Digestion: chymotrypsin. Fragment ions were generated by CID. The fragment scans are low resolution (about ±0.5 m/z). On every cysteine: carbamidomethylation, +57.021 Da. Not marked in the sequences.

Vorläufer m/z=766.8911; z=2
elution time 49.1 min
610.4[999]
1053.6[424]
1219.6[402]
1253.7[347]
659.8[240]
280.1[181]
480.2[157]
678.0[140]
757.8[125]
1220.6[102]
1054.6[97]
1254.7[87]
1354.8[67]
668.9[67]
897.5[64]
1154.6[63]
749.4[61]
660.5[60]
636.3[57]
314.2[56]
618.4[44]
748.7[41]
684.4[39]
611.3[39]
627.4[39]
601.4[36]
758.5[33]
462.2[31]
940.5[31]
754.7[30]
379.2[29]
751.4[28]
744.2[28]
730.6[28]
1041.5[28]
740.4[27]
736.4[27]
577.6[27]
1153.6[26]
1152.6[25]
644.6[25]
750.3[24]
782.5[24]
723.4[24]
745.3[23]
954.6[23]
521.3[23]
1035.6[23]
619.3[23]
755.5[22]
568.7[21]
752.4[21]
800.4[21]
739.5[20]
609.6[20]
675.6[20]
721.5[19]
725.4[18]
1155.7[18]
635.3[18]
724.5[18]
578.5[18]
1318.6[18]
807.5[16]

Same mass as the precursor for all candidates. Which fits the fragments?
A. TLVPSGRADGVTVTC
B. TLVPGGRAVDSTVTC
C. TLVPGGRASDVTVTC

A.

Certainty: firm, 99%
Marked peaks:
ion	m/z
y2	280.1
b3	314.2
y3	379.2
y4-H2O	462.2
y4	480.2
y12^2	610.4
y6	636.3
y13^2	659.8
b14^2	678.0
y7	751.4
p-H2O^2	757.8
b8	782.5
b9	897.5
b10	954.6
b11	1053.6
b11+i	1054.6
b12	1154.6
b12+i	1155.7
y12	1219.6
y12+i	1220.6
b13	1253.7
b13+i	1254.7
y13	1318.6
b14	1354.8